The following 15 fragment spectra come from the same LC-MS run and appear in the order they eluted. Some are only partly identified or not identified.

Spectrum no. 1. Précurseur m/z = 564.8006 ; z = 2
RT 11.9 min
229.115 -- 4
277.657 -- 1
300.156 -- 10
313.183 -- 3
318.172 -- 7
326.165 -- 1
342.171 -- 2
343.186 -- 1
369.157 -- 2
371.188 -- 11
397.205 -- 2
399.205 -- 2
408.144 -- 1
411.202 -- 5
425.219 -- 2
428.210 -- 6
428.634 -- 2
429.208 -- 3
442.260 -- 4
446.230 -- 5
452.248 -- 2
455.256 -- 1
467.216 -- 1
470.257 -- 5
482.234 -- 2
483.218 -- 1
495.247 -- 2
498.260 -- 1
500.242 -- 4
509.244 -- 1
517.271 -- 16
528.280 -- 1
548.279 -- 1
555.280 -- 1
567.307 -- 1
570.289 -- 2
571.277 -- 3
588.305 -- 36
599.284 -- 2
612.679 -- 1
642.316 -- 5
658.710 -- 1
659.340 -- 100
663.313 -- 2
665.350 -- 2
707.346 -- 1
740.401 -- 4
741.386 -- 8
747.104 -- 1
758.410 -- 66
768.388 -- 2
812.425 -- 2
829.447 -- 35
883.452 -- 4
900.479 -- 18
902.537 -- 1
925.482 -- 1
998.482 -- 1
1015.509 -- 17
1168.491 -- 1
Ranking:
#1 LDAAVAAAQNGK (high, 99%)
Monoisotopic mass: 1127.5935 Da
Error: -6.1 ppm
Matched intensity: 86%
Bonds covered: 10 of 11
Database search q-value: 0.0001
Source protein: Phosphoglycerate kinase (PDIGIT_LOCUS637, A0A9W4U2F6)
Position in protein: 356-367
Residues the ladder does not order: G11-K12
Ions assigned: {"318.172": "y3", "446.230": "y4", "517.271": "y5", "588.305": "y6", "659.340": "y7", "758.410": "y8", "829.447": "y9", "900.479": "y10", "1015.509": "y11", "229.115": "b2", "300.156": "b3", "371.188": "b4", "470.257": "b5", "925.482": "b10", "429.208": "y4-NH3", "500.242": "y5-NH3", "571.277": "y6-NH3", "642.316": "y7-NH3", "741.386": "y8-NH3", "812.425": "y9-NH3", "883.452": "y10-NH3", "998.482": "y11-NH3", "452.248": "b5-H2O", "665.350": "b8-H2O", "442.260": "a5", "313.183": "internal-AAVA"}

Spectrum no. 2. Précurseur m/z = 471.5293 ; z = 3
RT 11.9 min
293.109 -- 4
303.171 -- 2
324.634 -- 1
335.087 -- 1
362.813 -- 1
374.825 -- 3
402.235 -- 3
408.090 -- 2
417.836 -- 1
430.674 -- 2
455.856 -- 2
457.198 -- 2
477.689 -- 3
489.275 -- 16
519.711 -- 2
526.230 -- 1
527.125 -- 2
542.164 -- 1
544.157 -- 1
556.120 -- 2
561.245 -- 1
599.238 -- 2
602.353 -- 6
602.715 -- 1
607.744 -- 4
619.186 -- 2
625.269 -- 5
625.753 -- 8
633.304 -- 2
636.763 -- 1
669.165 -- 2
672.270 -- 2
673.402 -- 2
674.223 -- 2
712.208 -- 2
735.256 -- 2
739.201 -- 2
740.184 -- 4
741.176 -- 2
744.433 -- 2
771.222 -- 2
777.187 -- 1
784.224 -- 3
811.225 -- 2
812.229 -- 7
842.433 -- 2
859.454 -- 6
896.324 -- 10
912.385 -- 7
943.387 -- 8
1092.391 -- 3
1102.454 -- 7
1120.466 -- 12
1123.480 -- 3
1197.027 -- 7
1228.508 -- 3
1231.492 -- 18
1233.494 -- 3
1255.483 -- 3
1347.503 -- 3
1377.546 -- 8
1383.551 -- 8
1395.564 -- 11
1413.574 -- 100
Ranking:
#1 YEAHDAALSVQR and an iron(III) ion in place of three protons (+52.911 Da), position not fixed by the fragments (fairly high, 90%)
Source protein: Fatty acid synthase subunit alpha (PDIGIT_LOCUS13350, A0A9W4UQV6)
Position in protein: 65-76
Ions assigned: {"489.275": "y4", "602.353": "y5", "673.402": "y6", "744.433": "y7", "912.385": "y8", "1120.466": "y10", "625.269": "y11^2+", "293.109": "b2", "740.184": "b6", "811.225": "b7", "1102.454": "y10-H2O", "1231.492": "y11-H2O", "1092.391": "b10-H2O"}

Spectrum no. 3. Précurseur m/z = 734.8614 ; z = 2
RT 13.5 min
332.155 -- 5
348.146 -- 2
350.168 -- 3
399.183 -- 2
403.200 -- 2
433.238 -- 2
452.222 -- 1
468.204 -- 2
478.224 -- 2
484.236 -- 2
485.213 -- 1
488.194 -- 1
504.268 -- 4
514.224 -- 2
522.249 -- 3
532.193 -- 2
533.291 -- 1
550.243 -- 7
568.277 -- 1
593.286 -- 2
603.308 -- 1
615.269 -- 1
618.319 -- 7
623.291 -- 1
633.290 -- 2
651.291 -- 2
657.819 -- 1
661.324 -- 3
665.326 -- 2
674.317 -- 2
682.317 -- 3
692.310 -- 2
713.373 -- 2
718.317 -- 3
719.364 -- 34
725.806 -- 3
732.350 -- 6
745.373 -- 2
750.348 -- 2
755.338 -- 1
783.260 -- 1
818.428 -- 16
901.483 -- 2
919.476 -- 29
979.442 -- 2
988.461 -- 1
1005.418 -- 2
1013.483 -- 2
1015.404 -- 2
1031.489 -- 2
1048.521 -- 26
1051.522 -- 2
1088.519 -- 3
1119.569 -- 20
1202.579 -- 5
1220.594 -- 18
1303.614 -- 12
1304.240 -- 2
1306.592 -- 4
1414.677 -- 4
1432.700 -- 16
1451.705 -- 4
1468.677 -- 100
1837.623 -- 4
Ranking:
#1 FTTAETVTNANTAK (high, 99%)
Monoisotopic mass: 1467.7205 Da
Error: -8.4 ppm
Matched intensity: 52%
Bonds covered: 10 of 13
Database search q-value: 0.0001
Source protein: Glucose-6-phosphate isomerase (PDIGIT_LOCUS10794, A0A9W4UKJ0)
Position in protein: 218-231
Residues the ladder does not order: N11-K14
Ions assigned: {"433.238": "y4", "504.268": "y5", "618.319": "y6", "719.364": "y7", "818.428": "y8", "919.476": "y9", "1048.521": "y10", "1119.569": "y11", "1220.594": "y12", "661.324": "y13^2+", "350.168": "b3", "550.243": "b5", "651.291": "b6", "750.348": "b7", "901.483": "y9-H2O", "1031.489": "y10-NH3", "1202.579": "y12-H2O", "1303.614": "y13-H2O", "332.155": "b3-H2O", "403.200": "b4-H2O", "633.290": "b6-H2O", "732.350": "b7-H2O", "522.249": "a5"}

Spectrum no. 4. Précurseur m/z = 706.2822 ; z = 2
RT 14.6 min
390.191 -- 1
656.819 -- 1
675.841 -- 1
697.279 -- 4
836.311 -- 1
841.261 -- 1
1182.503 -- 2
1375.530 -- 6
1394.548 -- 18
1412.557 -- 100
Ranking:
#1 DDVKLPDGEAGDK with an iron(III) ion in place of three protons (+52.911 Da); the site is not settled (low, 40%)
#2 another sequence or form (low, 60%)
Ions assigned: {"390.191": "y4", "841.261": "y8", "836.311": "b7", "697.279": "precursor-H2O^2+"}

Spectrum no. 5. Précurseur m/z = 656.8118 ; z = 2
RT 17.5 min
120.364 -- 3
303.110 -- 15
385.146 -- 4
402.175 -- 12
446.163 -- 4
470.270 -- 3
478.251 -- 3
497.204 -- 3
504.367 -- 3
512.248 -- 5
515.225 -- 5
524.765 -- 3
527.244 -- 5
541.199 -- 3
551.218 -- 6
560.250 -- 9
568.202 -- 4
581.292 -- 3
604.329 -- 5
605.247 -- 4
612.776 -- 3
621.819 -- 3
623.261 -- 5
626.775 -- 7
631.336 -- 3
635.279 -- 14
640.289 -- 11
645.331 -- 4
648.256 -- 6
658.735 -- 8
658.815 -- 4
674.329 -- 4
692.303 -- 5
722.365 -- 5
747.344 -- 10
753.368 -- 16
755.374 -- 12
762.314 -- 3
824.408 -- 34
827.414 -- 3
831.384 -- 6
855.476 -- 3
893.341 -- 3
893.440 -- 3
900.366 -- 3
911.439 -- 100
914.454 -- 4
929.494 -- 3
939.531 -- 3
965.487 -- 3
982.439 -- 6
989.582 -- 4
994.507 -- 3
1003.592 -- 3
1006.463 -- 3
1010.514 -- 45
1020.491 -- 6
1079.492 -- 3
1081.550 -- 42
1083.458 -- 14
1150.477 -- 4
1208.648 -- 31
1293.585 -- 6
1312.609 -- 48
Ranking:
#1 AC[+57.0215]AVSALNYESK (high, 99%)
Monoisotopic mass: 1311.6129 Da
Error: -2.9 ppm
Matched intensity: 57%
Bonds covered: 7 of 11
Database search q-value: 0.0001
Source protein: Citrate synthase (PDIGIT_LOCUS1361, A0A9W4U4P7)
Position in protein: 174-185
Residues the ladder does not order: A1-C2, N8-E10, S11-K12
Ions assigned: {"640.289": "y5", "753.368": "y6", "824.408": "y7", "911.439": "y8", "1010.514": "y9", "1081.550": "y10", "303.110": "b3", "402.175": "b4", "560.250": "b6", "1079.492": "b10", "623.261": "y5-NH3", "893.440": "y8-H2O", "612.776": "y11-NH3^2+", "1312.609": "precursor"}

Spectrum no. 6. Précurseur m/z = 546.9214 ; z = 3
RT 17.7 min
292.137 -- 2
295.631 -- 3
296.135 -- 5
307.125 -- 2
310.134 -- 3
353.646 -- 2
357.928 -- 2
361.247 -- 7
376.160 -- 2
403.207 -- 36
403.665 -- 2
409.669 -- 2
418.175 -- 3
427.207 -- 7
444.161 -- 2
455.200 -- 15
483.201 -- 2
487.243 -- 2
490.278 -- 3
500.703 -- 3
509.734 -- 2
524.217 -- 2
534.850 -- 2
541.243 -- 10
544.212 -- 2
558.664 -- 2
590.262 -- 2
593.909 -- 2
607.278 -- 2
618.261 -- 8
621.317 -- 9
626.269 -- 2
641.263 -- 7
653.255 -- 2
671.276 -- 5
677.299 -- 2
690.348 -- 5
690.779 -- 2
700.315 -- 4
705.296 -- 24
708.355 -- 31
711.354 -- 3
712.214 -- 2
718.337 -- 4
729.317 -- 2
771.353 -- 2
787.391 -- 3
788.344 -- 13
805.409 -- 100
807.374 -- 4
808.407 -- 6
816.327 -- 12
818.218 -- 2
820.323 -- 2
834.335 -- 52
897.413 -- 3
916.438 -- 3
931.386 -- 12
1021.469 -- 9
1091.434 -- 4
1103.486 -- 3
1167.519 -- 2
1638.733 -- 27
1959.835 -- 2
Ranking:
#1 PGHYYSEPSMETLK (high, 99%)
Monoisotopic mass: 1637.7396 Da
Error: +1.7 ppm
Matched intensity: 76%
Bonds covered: 10 of 13
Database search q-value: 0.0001
Source protein: Peptidase S59 domain-containing protein (PDIGIT_LOCUS3755, A0A9W4XS24)
Position in protein: 907-920
Residues the ladder does not order: G2-H3, T12-K14
Ions assigned: {"361.247": "y3", "490.278": "y4", "621.317": "y5", "708.355": "y6", "805.409": "y7", "403.207": "y7^2+", "1021.469": "y9", "771.353": "y13^2+", "292.137": "b3", "455.200": "b4", "618.261": "b5", "705.296": "b6", "834.335": "b7", "931.386": "b8", "690.348": "y6-H2O", "787.391": "y7-H2O", "916.438": "y8-H2O", "1167.519": "y10-NH3", "816.327": "b7-H2O", "500.703": "b9-H2O^2+", "427.207": "a4", "677.299": "a6", "541.243": "precursor-NH3^3+", "1638.733": "precursor"}

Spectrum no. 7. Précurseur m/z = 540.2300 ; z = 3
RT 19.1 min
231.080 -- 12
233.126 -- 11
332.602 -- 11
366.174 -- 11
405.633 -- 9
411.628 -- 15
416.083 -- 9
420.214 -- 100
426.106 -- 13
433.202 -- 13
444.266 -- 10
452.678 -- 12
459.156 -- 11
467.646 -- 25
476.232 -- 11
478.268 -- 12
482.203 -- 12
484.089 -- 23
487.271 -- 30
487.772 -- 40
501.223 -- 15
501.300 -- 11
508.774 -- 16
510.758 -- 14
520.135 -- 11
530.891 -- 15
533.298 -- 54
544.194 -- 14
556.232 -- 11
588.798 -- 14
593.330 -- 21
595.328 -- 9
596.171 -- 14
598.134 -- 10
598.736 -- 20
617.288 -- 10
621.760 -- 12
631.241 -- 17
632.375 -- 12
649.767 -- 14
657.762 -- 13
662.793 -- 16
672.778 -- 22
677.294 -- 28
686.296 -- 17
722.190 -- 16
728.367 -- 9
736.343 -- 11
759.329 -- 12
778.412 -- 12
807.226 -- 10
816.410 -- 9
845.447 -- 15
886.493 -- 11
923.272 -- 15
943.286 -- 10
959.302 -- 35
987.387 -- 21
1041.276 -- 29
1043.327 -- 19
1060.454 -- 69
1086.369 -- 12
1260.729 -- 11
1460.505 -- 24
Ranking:
#1 TELETGSSEVIASSR, carrying an iron(III) ion in place of three protons (+52.911 Da) at an undetermined site (low, 40%)
#2 another sequence or form (low, 60%)
Ions assigned: {"420.214": "y4", "533.298": "y5", "632.375": "y6", "759.329": "y14^2+", "1086.369": "b10", "686.296": "y13-NH3^2+"}

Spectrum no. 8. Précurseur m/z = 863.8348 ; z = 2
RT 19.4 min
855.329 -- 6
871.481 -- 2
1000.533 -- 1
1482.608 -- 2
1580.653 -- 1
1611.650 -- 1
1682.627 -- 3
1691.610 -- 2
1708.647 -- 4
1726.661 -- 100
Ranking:
#1 DDQDAEEIDTAQPVK and an iron(III) ion in place of three protons (+52.911 Da), position not fixed by the fragments (low, 40%)
#2 another sequence or form (low, 60%)
Ions assigned: {"871.481": "y8", "1000.533": "y9", "1611.650": "y14", "855.329": "precursor-NH3^2+", "1726.661": "precursor"}

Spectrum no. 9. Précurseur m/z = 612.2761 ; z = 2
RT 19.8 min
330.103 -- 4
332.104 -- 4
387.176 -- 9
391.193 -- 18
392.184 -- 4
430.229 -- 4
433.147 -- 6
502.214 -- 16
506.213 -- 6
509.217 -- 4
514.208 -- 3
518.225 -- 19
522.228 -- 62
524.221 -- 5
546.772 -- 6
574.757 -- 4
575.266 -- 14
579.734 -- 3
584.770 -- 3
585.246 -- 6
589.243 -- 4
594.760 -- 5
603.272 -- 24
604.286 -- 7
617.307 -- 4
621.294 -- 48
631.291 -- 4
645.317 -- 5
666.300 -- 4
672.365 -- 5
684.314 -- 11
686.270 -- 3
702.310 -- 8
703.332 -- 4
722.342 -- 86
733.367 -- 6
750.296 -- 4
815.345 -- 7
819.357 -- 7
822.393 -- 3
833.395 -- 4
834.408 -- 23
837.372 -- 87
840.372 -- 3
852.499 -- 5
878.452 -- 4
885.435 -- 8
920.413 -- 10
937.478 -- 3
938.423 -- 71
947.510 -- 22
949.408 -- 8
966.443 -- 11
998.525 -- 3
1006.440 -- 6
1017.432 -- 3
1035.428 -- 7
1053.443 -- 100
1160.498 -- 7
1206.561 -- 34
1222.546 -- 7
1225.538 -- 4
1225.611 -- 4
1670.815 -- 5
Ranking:
#1 GLDTDTVMSER (high, 99%)
Monoisotopic mass: 1222.5500 Da
Error: -10.1 ppm
Matched intensity: 68%
Bonds covered: 8 of 10
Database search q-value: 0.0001
Source protein: Extragenic suppressor of kinetochore protein 1 (PDIGIT_LOCUS3482, A0A9W4XJ64)
Position in protein: 565-575
Residues the ladder does not order: G1-L2, E10-R11
Ions assigned: {"391.193": "y3", "522.228": "y4", "621.294": "y5", "722.342": "y6", "837.372": "y7", "938.423": "y8", "1053.443": "y9", "502.214": "b5", "603.272": "b6", "920.413": "b9", "604.286": "y5-NH3", "819.357": "y7-H2O", "1035.428": "y9-H2O", "518.225": "y9-H2O^2+", "574.757": "y10-H2O^2+", "575.266": "y10-NH3^2+", "585.246": "b6-H2O", "684.314": "b7-H2O", "815.345": "b8-H2O"}

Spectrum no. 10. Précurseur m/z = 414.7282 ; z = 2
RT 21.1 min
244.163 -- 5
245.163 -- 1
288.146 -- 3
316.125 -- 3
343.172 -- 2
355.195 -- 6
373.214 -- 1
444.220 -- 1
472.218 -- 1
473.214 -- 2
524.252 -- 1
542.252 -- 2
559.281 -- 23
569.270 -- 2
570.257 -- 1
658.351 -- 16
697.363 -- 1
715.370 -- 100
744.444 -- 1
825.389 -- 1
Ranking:
#1 LGVWEPK (high, 99%)
Monoisotopic mass: 827.4541 Da
Error: -14.8 ppm
Matched intensity: 92%
Bonds covered: 4 of 6
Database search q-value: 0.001
Residues the ladder does not order: W4-E5, P6-K7
Ions assigned: {"244.163": "y2", "559.281": "y4", "658.351": "y5", "715.370": "y6", "355.195": "y3-H2O", "542.252": "y4-NH3", "697.363": "y6-H2O", "316.125": "internal-WE", "343.172": "internal-GVW", "472.218": "internal-GVWE"}

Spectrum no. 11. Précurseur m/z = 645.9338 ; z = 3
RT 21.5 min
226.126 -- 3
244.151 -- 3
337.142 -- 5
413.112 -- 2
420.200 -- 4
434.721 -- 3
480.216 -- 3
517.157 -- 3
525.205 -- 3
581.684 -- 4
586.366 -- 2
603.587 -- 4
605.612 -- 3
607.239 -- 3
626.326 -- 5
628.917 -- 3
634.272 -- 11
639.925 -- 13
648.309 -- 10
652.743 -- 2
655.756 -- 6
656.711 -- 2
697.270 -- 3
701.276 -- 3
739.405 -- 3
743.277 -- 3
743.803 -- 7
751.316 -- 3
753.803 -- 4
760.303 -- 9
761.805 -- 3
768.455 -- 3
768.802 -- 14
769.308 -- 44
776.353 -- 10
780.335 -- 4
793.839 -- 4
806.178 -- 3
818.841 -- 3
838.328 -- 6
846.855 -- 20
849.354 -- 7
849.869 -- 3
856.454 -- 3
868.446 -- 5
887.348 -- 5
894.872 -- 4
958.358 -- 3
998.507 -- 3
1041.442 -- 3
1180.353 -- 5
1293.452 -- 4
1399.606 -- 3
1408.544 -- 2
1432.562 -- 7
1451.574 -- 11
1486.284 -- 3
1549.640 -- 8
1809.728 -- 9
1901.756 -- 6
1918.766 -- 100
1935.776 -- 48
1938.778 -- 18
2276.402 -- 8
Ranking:
#1 ENGVSGENVEELVHNEK + an iron(III) ion in place of three protons (+52.911 Da) (site open) (low, 40%)
#2 another sequence or form (low, 60%)
Ions assigned: {"626.326": "y5", "739.405": "y6", "868.446": "y7", "434.721": "y7^2+", "768.802": "y13^2+", "846.855": "y15^2+", "1432.562": "y12-NH3", "760.303": "y13-NH3^2+", "838.328": "y15-NH3^2+", "894.872": "y16-H2O^2+", "769.308": "b8-H2O", "1180.353": "b11-NH3", "1293.452": "b12-NH3", "639.925": "precursor-H2O^3+", "1935.776": "precursor", "480.216": "internal-VHNE"}

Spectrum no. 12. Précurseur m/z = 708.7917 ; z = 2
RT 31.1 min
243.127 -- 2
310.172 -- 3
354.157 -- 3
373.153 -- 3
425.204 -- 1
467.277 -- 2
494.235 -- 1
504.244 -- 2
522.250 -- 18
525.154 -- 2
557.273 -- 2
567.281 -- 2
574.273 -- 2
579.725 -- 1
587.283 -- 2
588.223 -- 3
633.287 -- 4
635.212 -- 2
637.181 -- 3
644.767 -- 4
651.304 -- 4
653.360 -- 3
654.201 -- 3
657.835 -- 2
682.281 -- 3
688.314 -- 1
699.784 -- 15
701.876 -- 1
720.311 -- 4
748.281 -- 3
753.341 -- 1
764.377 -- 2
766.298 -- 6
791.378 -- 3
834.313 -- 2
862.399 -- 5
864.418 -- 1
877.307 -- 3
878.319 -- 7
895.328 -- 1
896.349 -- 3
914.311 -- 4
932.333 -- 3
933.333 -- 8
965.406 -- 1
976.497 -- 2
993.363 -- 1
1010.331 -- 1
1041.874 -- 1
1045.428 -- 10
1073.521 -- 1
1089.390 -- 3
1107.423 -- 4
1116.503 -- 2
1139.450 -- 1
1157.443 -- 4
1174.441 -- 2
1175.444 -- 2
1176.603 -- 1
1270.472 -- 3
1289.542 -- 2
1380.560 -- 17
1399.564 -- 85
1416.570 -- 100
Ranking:
#1 EIELDIEPDYK with an iron(III) ion in place of three protons (+52.911 Da); the site is not settled (fairly high, 90%)
Source protein: Ubiquitin-like domain-containing protein (PDIGIT_LOCUS8418, A0A9W4UJC6)
Position in protein: 12-22
Ions assigned: {"310.172": "y2", "425.204": "y3", "522.250": "y4", "651.304": "y5", "764.377": "y6", "932.333": "y7", "1174.441": "y9", "766.298": "b6", "895.328": "b7", "1107.423": "b9", "1270.472": "b10", "504.244": "y4-H2O", "633.287": "y5-H2O", "914.311": "y7-H2O", "1157.443": "y9-NH3", "748.281": "b6-H2O", "877.307": "b7-H2O", "1089.390": "b9-H2O", "699.784": "precursor-H2O^2+", "1416.570": "precursor", "1175.444": "y9 13C"}

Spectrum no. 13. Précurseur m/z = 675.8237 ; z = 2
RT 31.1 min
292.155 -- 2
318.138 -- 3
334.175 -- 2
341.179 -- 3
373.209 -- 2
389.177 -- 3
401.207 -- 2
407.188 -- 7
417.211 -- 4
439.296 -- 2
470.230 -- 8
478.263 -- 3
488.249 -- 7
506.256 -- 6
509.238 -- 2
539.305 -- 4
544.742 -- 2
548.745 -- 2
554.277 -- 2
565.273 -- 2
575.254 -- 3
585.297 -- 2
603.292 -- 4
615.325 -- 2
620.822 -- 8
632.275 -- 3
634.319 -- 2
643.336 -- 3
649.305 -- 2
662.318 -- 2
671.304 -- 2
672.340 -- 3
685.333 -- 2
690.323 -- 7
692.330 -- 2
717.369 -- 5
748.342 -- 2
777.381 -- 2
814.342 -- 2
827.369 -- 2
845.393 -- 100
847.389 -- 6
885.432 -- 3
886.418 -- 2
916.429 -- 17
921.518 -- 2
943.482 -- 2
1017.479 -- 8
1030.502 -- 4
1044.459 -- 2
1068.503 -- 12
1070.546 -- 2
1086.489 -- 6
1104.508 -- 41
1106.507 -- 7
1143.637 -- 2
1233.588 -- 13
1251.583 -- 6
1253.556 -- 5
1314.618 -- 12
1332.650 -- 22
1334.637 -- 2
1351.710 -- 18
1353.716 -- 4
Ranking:
#1 VFSTAPMFQVSH (high, 99%)
Monoisotopic mass: 1349.6438 Da
Error: -8.1 ppm
Matched intensity: 55%
Bonds covered: 7 of 11
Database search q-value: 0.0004
Source protein: Mitochondrial import receptor subunit TOM40 (PDIGIT_LOCUS5689, A0A9W4XPI5)
Position in protein: 83-94
Residues the ladder does not order: M7-F8, Q9-H12
Ions assigned: {"470.230": "y4", "748.342": "y6", "845.393": "y7", "916.429": "y8", "1017.479": "y9", "509.238": "y9^2+", "1104.508": "y10", "1251.583": "y11", "334.175": "b3", "506.256": "b5", "1086.489": "y10-H2O", "417.211": "b4-H2O", "488.249": "b5-H2O", "585.297": "b6-H2O", "478.263": "a5", "407.188": "internal-FSTA", "603.292": "internal-PMFQV", "690.323": "internal-PMFQVS"}

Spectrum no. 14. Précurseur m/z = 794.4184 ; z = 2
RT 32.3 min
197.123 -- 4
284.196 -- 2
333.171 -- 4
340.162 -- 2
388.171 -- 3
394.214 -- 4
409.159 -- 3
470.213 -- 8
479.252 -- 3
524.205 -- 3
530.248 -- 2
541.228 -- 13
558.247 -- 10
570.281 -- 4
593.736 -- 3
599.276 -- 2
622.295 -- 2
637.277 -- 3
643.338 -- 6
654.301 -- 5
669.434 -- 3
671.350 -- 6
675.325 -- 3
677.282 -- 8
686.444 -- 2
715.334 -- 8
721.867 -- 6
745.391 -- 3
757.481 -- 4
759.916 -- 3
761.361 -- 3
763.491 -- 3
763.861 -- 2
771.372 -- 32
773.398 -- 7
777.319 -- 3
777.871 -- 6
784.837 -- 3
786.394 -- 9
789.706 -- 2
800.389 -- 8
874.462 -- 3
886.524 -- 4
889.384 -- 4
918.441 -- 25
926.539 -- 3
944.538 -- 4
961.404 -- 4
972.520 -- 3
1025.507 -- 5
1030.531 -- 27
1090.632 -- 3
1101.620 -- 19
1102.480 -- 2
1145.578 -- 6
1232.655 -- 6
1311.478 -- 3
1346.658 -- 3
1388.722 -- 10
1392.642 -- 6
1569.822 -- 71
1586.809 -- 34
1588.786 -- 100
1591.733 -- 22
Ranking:
#1 QINMASGEAEAILLK (medium, 75%)
#2 another sequence or form (very low, 25%)
Ions assigned: {"686.444": "y6", "757.481": "y7", "886.524": "y8", "1101.620": "y11", "1232.655": "y12", "1102.480": "b11"}

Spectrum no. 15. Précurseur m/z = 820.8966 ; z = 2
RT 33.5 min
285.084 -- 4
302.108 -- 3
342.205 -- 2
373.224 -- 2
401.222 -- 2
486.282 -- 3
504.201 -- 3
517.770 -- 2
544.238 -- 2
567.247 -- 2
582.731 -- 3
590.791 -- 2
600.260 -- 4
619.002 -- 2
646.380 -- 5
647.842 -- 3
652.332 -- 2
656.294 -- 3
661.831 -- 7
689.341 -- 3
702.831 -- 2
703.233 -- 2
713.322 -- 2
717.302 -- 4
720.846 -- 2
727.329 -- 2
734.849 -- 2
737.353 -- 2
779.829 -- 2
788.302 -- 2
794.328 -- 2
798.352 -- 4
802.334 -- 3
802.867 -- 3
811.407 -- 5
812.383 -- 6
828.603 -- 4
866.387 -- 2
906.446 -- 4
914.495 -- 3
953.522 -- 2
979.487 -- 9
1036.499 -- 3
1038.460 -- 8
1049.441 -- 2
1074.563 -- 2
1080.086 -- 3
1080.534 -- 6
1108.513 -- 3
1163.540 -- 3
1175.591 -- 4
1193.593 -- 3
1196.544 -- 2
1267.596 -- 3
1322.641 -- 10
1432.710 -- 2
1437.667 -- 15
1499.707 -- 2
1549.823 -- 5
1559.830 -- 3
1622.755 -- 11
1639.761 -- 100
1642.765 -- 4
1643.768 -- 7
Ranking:
#1 AAESIQHELTLENW (medium, 65%)
#2 another sequence or form (very low, 35%)
Ions assigned: {"737.353": "b7", "866.387": "b8", "979.487": "b9", "1080.534": "b10", "1193.593": "b11", "1322.641": "b12", "661.831": "b12^2+", "302.108": "y2-NH3", "544.238": "y4-NH3", "1175.591": "b11-H2O", "812.383": "precursor-NH3^2+"}

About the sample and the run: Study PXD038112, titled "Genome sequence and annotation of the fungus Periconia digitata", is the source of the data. The specimen is from Periconia digitata. Recorded for this sample: strain: Y3 (CNCM I-4278); material: mycelium. The sample was digested using trypsin. The instrument used was timsTOF Pro.